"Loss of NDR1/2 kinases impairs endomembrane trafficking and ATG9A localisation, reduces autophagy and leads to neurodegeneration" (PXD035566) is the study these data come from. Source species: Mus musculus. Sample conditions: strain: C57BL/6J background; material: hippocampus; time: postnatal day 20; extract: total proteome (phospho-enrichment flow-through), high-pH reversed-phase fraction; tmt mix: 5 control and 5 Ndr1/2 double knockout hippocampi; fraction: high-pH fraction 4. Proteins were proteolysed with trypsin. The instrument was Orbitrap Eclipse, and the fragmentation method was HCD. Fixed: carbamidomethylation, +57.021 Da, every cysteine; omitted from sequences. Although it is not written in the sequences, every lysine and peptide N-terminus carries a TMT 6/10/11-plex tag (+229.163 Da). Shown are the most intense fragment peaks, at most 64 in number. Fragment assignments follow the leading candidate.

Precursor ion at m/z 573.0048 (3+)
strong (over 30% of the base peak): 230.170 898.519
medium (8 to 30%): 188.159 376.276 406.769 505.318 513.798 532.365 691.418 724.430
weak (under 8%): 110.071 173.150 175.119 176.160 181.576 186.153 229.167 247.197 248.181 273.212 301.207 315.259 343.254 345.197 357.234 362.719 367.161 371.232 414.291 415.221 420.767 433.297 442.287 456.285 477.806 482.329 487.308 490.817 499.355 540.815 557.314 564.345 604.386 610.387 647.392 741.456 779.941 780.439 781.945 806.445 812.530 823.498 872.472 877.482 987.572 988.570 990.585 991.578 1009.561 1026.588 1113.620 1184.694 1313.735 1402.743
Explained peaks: y1 +K 376.276, y2 +E 505.318, y3 +V 604.386, y4 +S 691.418, y5 +D 806.445, y6 +A 877.482, b1 +I 343.254, b2 +R 499.355, b4 +QN 741.456, b4++ 371.232, b5++ +V 420.767, b6++ +A 456.285, b7 +D 1026.588, b7++ 513.798, b8 +S 1113.620, b8++ 557.314, y2-H2O 487.308, b2-NH3 482.329, b3-NH3 610.387, b4-NH3 724.430, b4-NH3++ 362.719, b5-NH3 823.498, b7-NH3 1009.561, a1 315.259, intact tag 230.170
Candidates, best first:
- IRQNVADSVEK (prob. 0.99)
Chemical formula: C68[13C]8H131N19[15N]2O23 | Calculated monoisotopic mass: 1715.9936 Da | Intensity explained: 58% | Bonds covered: 9 of 10 | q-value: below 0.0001 | Protein's organism: Mus musculus | Neutral mass: 1715.993 Da